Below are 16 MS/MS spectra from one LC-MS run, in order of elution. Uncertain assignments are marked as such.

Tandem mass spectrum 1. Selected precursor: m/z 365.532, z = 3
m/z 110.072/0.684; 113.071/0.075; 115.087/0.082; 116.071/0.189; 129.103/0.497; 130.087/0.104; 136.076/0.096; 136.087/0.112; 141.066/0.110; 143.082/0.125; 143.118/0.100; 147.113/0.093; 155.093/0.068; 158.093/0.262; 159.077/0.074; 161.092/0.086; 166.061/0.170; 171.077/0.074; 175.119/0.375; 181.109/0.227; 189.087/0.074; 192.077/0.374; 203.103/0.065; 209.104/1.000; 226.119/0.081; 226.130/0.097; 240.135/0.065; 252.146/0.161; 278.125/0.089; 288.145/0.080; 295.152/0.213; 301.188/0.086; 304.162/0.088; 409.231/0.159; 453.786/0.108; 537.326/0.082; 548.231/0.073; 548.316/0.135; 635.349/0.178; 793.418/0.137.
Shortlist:
1) ISTGTSSSAKR (high)
Fragment assignments:
| m/z | ion |
|---|---|
| 175.119 | y1 |
| 158.093 | y1-NH3 |
| 635.349 | y6 |
| 793.418 | y8 |
| 548.316 | y5 |

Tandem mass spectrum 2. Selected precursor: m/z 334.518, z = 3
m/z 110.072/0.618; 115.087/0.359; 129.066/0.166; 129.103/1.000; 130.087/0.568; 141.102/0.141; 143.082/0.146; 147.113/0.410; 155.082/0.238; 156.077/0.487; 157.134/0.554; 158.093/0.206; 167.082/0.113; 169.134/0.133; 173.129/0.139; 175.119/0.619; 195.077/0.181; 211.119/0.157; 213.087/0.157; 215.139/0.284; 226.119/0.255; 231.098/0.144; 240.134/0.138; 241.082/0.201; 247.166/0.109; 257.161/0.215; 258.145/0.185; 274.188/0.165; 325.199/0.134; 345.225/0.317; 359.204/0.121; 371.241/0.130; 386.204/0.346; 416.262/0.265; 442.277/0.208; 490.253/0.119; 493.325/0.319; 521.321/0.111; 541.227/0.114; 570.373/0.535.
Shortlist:
1) KQEAEAAVR (very high)
Fragment assignments:
| m/z | ion |
|---|---|
| 175.119 | y1 |
| 386.204 | b3 |
| 345.225 | y3 |
| 416.262 | y4 |
| 257.161 | b2 |
| 158.093 | y1-NH3 |
| 274.188 | y2 |
| 240.134 | b2-NH3 |

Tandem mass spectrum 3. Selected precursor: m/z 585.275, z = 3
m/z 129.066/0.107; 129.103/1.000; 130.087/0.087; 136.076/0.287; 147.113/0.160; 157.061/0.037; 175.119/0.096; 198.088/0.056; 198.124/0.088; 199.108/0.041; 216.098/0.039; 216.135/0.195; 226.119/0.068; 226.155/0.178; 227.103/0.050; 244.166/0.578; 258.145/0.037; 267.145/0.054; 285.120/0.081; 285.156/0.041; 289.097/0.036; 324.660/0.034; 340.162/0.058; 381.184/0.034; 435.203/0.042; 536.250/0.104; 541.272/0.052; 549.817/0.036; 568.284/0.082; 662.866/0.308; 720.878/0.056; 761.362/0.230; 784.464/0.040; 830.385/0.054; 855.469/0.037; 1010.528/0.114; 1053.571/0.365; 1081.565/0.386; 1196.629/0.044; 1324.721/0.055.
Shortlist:
1) AGKVDC(cam)QAYPQTC(cam)QK (high)
Fragment assignments:
| m/z | ion |
|---|---|
| 129.103 | y1-H2O |
| 136.076 | imm. Y |
| 761.362 | y6 |
| 147.113 | y1 |
| 129.066 | b2 |
| 536.250 | y4 |
| 130.087 | y1-NH3 |
| 830.385 | b8 |
| 435.203 | y3 |
| 258.145 | y2-NH3 |
| 381.184 | y6++ |

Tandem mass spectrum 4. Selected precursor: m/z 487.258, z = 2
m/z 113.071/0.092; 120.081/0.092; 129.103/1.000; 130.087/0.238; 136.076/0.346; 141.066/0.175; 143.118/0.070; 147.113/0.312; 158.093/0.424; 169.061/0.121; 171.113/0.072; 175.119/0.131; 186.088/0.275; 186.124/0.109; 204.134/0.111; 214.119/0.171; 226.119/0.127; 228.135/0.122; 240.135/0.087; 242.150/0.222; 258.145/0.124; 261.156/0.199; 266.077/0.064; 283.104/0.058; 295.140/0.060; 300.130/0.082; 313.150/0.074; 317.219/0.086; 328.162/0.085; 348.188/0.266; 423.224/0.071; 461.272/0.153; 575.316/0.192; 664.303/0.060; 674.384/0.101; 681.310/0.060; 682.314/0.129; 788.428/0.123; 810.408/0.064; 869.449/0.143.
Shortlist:
1) NANVNLSNK (very high)
Fragment assignments:
| m/z | ion |
|---|---|
| 129.103 | y1-H2O |
| 158.093 | a2 |
| 147.113 | y1 |
| 186.088 | b2 |
| 348.188 | y3 |
| 130.087 | y1-NH3 |
| 261.156 | y2 |
| 575.316 | y5 |
| 461.272 | y4 |
| 788.428 | y7 |
| 169.061 | b2-NH3 |
| 674.384 | y6 |
| 328.162 | internal-NVN |
| 300.130 | b3 |
| 283.104 | b3-NH3 |

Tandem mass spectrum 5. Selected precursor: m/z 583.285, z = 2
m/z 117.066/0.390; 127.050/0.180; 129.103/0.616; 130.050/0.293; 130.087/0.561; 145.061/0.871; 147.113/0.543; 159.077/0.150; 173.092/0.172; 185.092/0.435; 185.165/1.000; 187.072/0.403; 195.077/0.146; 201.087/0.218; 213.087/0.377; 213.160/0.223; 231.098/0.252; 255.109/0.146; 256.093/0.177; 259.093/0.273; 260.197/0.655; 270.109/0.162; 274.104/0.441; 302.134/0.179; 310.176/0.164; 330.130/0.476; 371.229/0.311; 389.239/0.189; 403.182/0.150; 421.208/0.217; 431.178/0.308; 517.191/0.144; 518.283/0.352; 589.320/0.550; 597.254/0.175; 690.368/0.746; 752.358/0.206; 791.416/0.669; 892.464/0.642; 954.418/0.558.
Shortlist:
1) SGETTTAEEIK (very high)
Fragment assignments:
| m/z | ion |
|---|---|
| 145.061 | b2 |
| 690.368 | y6 |
| 791.416 | y7 |
| 260.197 | y2 |
| 892.464 | y8 |
| 129.103 | y1-H2O |
| 130.087 | y1-NH3 |
| 589.320 | y5 |
| 147.113 | y1 |
| 330.130 | internal-AEE |
| 274.104 | b3 |
| 187.072 | internal-GE |
| 117.066 | a2 |
| 213.087 | internal-ET-H2O |
| 518.283 | y4 |
| 371.229 | y3-H2O |
| 431.178 | internal-TAEE |
| 259.093 | internal-EE |
| 231.098 | internal-ET |
| 201.087 | internal-AE |
| 389.239 | y3 |
| 127.050 | b2-H2O |
| 302.134 | internal-TAE |
| 256.093 | b3-H2O |
| 173.092 | internal-TA |
| 403.182 | internal-TTAE |
| 159.077 | internal-GE-CO |

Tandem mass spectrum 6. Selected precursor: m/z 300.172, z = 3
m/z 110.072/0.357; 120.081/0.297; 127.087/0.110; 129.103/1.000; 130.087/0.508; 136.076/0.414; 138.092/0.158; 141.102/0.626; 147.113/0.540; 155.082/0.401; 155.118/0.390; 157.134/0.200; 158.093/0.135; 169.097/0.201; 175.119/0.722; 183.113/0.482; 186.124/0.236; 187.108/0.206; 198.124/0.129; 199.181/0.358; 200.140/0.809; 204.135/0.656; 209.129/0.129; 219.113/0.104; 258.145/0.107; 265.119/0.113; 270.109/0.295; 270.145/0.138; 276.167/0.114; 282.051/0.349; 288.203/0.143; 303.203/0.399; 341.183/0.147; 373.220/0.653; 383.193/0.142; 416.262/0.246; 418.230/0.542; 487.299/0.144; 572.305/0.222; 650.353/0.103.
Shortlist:
1) PGDLVGVNK (moderate)
Fragment assignments:
| m/z | ion |
|---|---|
| 129.103 | y1-H2O |
| 147.113 | y1 |
| 130.087 | y1-NH3 |
| 155.082 | b2 |
| 270.109 | b3 |
| 383.193 | b4 |
| 209.129 | y4++ |
| 127.087 | a2 |

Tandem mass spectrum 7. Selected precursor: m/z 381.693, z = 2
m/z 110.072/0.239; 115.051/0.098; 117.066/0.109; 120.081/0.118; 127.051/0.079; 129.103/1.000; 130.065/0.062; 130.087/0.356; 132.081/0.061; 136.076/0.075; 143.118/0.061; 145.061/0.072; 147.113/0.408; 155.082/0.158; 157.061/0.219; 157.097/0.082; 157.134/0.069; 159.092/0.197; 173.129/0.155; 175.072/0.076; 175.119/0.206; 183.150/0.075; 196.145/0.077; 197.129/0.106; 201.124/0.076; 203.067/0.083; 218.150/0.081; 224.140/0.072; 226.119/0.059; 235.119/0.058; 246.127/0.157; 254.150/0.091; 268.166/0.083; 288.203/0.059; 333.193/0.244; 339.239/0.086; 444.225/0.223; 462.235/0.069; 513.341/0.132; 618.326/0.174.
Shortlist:
1) GSGVEWK (high)
Fragment assignments:
| m/z | ion |
|---|---|
| 129.103 | y1-H2O |
| 147.113 | y1 |
| 130.087 | y1-NH3 |
| 333.193 | y2 |
| 444.225 | y3-H2O |
| 159.092 | imm. W |
| 618.326 | y5 |
| 117.066 | a2 |
| 127.051 | b2-H2O |
| 145.061 | b2 |
| 462.235 | y3 |

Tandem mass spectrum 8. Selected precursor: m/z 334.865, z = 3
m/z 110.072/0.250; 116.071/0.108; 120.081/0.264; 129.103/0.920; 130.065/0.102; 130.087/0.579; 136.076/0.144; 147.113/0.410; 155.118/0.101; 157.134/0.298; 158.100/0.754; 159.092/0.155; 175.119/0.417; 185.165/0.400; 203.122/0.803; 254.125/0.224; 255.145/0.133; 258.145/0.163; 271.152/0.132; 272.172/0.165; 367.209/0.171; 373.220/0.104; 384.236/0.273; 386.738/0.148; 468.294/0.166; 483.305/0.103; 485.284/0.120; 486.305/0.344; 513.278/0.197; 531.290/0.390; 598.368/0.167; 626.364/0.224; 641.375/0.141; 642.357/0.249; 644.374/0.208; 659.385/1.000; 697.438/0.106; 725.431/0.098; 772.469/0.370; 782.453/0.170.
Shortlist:
1) MVINRLEK (high)
Fragment assignments:
| m/z | ion |
|---|---|
| 659.385 | y5 |
| 129.103 | y1-H2O |
| 203.122 | a2 |
| 130.087 | y1-NH3 |
| 147.113 | y1 |
| 772.469 | y6 |
| 384.236 | internal-INR |
| 642.357 | y5-NH3 |
| 513.278 | internal-NRLE |
| 258.145 | y2-H2O |
| 386.738 | y6++ |
| 641.375 | y5-H2O |
| 483.305 | internal-VINR |

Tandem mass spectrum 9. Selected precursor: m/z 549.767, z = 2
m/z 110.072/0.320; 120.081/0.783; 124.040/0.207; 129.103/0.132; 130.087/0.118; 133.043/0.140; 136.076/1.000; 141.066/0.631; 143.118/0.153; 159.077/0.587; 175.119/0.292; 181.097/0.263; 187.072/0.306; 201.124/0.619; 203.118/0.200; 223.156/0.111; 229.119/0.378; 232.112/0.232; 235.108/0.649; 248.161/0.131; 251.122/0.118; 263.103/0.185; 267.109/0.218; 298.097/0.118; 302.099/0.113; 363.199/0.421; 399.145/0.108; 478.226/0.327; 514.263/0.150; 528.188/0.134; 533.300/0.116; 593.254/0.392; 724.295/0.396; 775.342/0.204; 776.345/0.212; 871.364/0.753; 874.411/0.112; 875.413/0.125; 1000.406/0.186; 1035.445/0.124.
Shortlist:
1) GLEC(cam)STLYR (low)
Fragment assignments:
| m/z | ion |
|---|---|
| 136.076 | imm. Y |
| 175.119 | y1 |
| 143.118 | a2 |
| 133.043 | imm. C(cam) |
Likely interfering peptide: VEFMDDTSR/2 at m/z 550.24, with b2 229.119, y3 363.199, y4 478.226, y5 593.254, y6 724.295, y7 871.364, y8 1000.406

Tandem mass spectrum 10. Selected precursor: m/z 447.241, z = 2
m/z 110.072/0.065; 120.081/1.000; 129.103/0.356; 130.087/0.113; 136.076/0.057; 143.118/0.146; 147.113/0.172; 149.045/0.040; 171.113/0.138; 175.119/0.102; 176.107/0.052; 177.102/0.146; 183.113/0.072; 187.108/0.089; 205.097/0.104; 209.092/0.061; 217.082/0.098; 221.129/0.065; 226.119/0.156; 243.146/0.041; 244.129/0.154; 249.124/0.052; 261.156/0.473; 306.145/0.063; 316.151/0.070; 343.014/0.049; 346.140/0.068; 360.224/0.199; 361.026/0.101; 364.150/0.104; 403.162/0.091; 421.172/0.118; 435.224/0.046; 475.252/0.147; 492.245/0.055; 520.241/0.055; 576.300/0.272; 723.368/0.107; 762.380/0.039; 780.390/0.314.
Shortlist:
1) LGFTDVNK (very high)
Fragment assignments:
| m/z | ion |
|---|---|
| 120.081 | imm. F |
| 261.156 | y2 |
| 129.103 | y1-H2O |
| 780.390 | y7 |
| 576.300 | y5 |
| 360.224 | y3 |
| 147.113 | y1 |
| 244.129 | y2-NH3 |
| 475.252 | y4 |
| 177.102 | internal-GF-CO |
| 143.118 | a2 |
| 171.113 | b2 |
| 421.172 | internal-GFTD |
| 130.087 | y1-NH3 |
| 723.368 | y6 |
| 205.097 | internal-GF |
| 364.150 | internal-FTD |
| 217.082 | internal-TD |
| 316.151 | internal-TDV |
| 346.140 | internal-FTD-H2O |
| 221.129 | internal-FT-CO |
| 306.145 | internal-GFT |
| 249.124 | internal-FT |
| 243.146 | y2-H2O |
| 762.380 | y7-H2O |

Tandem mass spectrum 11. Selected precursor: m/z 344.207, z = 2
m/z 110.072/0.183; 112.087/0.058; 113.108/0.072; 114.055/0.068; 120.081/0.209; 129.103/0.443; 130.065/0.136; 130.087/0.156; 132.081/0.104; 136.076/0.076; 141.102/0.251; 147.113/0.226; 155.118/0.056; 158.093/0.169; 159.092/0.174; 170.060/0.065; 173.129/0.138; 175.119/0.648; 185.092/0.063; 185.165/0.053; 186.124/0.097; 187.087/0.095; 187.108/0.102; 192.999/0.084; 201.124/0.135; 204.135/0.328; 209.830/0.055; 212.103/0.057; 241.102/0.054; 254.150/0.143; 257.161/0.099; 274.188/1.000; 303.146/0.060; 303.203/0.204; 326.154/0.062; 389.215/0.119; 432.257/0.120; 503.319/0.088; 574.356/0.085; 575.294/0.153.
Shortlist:
1) (ac)-AASLVGK (very high)
Fragment assignments:
| m/z | ion |
|---|---|
| 129.103 | y1-H2O |
| 204.135 | y2 |
| 147.113 | y1 |
| 303.203 | y3 |
| 130.087 | y1-NH3 |
| 187.108 | y2-NH3 |
| 186.124 | y2-H2O |
| 503.319 | y5 |
| 574.356 | y6 |
| 114.055 | b1 |
| 185.092 | b2 |

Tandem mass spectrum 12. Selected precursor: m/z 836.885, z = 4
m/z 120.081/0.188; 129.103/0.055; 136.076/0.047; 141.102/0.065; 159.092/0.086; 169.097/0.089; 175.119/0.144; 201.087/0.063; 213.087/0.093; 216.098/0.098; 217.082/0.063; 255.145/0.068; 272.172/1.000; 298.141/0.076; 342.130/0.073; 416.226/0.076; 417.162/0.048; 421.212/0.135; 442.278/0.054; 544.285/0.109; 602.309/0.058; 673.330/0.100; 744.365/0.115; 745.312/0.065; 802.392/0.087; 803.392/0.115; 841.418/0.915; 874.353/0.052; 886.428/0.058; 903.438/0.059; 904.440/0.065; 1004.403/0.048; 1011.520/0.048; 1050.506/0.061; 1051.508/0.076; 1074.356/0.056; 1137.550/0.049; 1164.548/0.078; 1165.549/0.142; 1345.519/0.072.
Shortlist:
1) VSEEAESQQWDTSKGDQVSQNGLPAEQGSPR (high)
Fragment assignments:
| m/z | ion |
|---|---|
| 272.172 | y2 |
| 841.418 | y8 |
| 175.119 | y1 |
| 421.212 | y8++ |
| 744.365 | y7 |
| 544.285 | y5 |
| 673.330 | y6 |
| 216.098 | internal-SQ |
| 169.097 | b2-H2O |
| 159.092 | imm. W |
| 416.226 | y4 |
| 298.141 | b3-H2O |
| 255.145 | y2-NH3 |
| 201.087 | internal-EA |
| 217.082 | internal-SE |
| 1011.520 | y10 |
| 417.162 | internal-SEEA |

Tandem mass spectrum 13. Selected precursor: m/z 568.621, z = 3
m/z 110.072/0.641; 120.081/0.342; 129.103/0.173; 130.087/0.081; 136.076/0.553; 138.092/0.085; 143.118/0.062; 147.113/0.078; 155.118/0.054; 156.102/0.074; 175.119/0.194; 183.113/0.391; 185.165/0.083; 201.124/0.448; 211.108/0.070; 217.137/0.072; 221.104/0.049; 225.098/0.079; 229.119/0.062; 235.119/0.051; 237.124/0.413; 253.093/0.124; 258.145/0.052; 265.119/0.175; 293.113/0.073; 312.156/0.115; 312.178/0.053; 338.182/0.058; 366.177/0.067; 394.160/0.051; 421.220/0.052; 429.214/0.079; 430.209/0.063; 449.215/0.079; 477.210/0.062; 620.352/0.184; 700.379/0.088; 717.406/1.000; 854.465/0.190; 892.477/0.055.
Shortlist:
1) EVTYELDHPGFQIR (high)
Fragment assignments:
| m/z | ion |
|---|---|
| 717.406 | y6 |
| 110.072 | imm. H |
| 136.076 | imm. Y |
| 201.124 | a2 |
| 237.124 | internal-TY-CO |
| 120.081 | imm. F |
| 175.119 | y1 |
| 854.465 | y7 |
| 620.352 | y5 |
| 265.119 | internal-TY |
| 253.093 | internal-DH |
| 312.156 | b3-H2O |
| 700.379 | y6-NH3 |
| 225.098 | internal-DH-CO |
| 293.113 | internal-YE |
| 211.108 | b2-H2O |
| 366.177 | internal-LDH |
| 430.209 | internal-PGFQ |
| 229.119 | b2 |
| 235.119 | internal-HP |
| 394.160 | internal-TYE |

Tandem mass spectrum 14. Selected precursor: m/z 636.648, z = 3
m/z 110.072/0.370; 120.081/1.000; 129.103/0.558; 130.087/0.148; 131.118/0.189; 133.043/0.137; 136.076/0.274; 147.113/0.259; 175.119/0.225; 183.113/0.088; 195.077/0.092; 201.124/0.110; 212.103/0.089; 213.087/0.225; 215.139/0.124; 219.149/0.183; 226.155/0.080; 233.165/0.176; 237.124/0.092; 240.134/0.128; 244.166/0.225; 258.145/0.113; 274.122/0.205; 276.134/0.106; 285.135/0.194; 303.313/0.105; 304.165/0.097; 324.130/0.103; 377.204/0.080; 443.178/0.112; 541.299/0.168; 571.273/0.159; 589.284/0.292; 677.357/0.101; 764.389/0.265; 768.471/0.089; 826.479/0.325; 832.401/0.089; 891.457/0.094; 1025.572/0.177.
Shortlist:
1) LFTFHADIC(cam)TLPDTEK (high)
Fragment assignments:
| m/z | ion |
|---|---|
| 120.081 | imm. F |
| 129.103 | y1-H2O |
| 110.072 | imm. H |
| 589.284 | y5 |
| 147.113 | y1 |
| 233.165 | a2 |
| 571.273 | y5-H2O |
| 130.087 | y1-NH3 |
| 133.043 | imm. C(cam) |
| 258.145 | y2-H2O |
| 443.178 | internal-PDTE |
| 324.130 | internal-HAD |
| 832.401 | b7 |
| 377.204 | y3 |

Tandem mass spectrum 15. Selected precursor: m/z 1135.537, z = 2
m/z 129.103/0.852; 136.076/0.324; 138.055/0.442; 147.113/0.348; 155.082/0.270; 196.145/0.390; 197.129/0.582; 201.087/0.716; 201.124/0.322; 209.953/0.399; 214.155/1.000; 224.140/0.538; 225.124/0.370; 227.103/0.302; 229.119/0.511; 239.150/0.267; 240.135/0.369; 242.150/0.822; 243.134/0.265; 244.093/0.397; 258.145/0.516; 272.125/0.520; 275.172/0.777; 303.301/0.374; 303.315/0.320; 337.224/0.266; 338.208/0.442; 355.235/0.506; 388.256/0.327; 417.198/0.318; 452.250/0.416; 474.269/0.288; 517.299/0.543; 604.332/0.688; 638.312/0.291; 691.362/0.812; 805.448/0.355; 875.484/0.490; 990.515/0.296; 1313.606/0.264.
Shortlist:
1) QLLDQGSSQC(cam)YDALSSELQK (very high)
Fragment assignments:
| m/z | ion |
|---|---|
| 214.155 | a2 |
| 129.103 | y1-H2O |
| 242.150 | b2 |
| 691.362 | y6 |
| 275.172 | y2 |
| 604.332 | y5 |
| 517.299 | y4 |
| 224.140 | b2-H2O |
| 258.145 | y2-NH3 |
| 229.119 | internal-LD |
| 355.235 | b3 |
| 875.484 | y8 |
| 338.208 | b3-NH3 |
| 452.250 | b4-H2O |
| 244.093 | internal-DQ |
| 225.124 | b2-NH3 |
| 147.113 | y1 |
| 388.256 | y3 |
| 136.076 | imm. Y |
| 201.124 | internal-LS |
| 417.198 | internal-LSSE |
| 990.515 | y9 |
| 638.312 | b6-NH3 |
| 337.224 | b3-H2O |
| 243.134 | internal-EL |
| 1313.606 | y11 |

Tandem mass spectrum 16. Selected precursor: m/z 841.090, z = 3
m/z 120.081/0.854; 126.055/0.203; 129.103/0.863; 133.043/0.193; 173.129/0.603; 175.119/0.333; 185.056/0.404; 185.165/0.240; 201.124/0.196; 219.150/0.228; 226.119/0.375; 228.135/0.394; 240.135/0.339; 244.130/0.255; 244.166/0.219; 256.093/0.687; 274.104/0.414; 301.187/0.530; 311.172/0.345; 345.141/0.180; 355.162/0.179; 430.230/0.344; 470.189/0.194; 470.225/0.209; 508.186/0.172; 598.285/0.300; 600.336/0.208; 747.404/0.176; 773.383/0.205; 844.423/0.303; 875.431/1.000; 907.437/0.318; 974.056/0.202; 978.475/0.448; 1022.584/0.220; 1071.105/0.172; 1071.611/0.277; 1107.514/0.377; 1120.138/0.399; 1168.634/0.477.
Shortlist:
1) INNAC(cam)FEAVVVTNTIPQEDKMK (low)
Fragment assignments:
| m/z | ion |
|---|---|
| 875.431 | y7 |
| 129.103 | y1-H2O |
| 120.081 | imm. F |
| 228.135 | b2 |
| 133.043 | imm. C(cam) |

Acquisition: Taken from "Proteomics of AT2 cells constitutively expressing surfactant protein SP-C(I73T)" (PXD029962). This sample is of Mus musculus origin. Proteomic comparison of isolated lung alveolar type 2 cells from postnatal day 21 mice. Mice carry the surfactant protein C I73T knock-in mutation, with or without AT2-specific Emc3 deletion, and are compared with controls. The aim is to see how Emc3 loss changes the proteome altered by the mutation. AT2 cells isolated, proteins extracted by MPLEx, reduced, alkylated, trypsin digested, C18 desalted; nanoLC (70 cm C18) on Q Exactive HF-X, data-dependent HCD, label-free. Recorded for this sample: strain: C57BL/6J; material: isolated lung alveolar type 2 cells; genotype: Sftpc I73T knock-in (I73T/CreERT). Digest: trypsin. Fragmentation = HCD.